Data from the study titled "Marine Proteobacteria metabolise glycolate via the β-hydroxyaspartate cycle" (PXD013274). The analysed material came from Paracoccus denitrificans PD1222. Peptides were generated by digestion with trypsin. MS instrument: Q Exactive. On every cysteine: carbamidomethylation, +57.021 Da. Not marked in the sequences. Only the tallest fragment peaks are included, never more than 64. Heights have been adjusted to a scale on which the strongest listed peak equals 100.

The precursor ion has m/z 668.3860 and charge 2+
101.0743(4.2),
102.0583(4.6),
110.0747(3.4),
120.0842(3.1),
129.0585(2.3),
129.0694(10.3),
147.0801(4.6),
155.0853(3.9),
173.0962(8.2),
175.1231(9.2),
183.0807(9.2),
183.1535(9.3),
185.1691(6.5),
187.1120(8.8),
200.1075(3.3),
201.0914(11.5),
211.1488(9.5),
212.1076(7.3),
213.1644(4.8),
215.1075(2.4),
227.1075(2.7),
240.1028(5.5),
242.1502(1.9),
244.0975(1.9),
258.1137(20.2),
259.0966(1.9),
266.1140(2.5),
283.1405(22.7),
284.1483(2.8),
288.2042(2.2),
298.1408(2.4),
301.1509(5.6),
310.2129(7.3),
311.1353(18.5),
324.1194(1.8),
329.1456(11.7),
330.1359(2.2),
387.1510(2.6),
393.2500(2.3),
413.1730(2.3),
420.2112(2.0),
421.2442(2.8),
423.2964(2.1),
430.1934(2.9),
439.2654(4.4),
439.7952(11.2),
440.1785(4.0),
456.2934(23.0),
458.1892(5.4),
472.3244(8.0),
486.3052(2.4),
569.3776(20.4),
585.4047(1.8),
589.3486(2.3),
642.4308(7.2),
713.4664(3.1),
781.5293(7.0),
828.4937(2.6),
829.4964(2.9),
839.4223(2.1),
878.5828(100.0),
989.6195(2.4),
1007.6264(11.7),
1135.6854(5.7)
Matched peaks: y(4) at 456.2934; y(5) at 569.3776; y(7) at 781.5293; y(8) at 878.5828; y(8) 2+ at 439.7952; y(9) at 1007.6264; y(11) at 1135.6854; b(4) at 329.1456; b(5) at 458.1892; y(4)-NH3 at 439.2654; y(9)-H2O at 989.6195; b(4)-H2O at 311.1353; b(5)-H2O at 440.1785; a(4) at 301.1509; a(5) at 430.1934; int. AEP at 298.1408; int. PLV at 310.2129; int. PLVL at 423.2964
Potential peptides: {"EAGAEPLVLPLAR": 0.99}
Precursor error: +1.2 ppm
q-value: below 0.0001
Species: Paracoccus denitrificans
Order not fixed by the main ion series: E1-A2, G3-A4, L7-V8, P10-R13